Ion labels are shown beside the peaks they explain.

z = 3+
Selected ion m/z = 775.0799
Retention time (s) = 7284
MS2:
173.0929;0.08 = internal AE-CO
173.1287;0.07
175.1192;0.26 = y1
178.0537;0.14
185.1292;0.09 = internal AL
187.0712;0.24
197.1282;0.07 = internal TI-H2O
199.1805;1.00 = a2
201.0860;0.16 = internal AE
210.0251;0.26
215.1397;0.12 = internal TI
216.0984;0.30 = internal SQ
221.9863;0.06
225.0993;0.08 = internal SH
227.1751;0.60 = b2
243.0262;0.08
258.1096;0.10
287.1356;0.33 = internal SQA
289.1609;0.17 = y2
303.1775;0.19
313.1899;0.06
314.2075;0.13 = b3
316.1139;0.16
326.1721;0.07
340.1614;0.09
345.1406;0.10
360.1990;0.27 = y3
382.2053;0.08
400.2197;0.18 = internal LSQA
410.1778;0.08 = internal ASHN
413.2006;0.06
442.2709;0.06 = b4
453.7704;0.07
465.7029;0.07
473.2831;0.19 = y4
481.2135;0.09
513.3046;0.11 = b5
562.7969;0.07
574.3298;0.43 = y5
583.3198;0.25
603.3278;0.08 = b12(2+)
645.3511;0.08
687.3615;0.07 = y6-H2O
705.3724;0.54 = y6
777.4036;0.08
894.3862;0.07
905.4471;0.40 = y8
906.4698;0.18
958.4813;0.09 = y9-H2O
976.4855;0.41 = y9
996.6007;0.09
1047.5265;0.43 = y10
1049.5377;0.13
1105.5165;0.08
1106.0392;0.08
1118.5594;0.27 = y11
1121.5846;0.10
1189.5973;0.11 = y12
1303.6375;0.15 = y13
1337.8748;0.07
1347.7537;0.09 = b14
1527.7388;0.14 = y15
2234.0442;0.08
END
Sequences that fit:
- LLSQALVASHNAAAAEAMTIANR, probability 0.99
Mods: none
Elemental formula: C98H167N31O32S
Precursor error: +2.8 ppm
Matched intensity: 69%
Bond coverage: 17 of 22
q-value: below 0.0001
Source protein: Dehydrogenase-like protein (LtaPh_2510800, A0A640KNF0)
Measured neutral mass: 2322.218 Da
Residues whose order the peaks leave open: L6-A8, S9-H10, E16-A17

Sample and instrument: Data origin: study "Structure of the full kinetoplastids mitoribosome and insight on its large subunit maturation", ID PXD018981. The study's record names Leishmania tarentolae and Trypanosoma cruzi cruzi. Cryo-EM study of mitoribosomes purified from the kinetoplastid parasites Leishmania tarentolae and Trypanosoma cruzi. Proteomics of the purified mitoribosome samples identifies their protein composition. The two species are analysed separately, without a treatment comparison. Enzyme used for proteolysis: trypsin. Instrument: Q Exactive, HCD.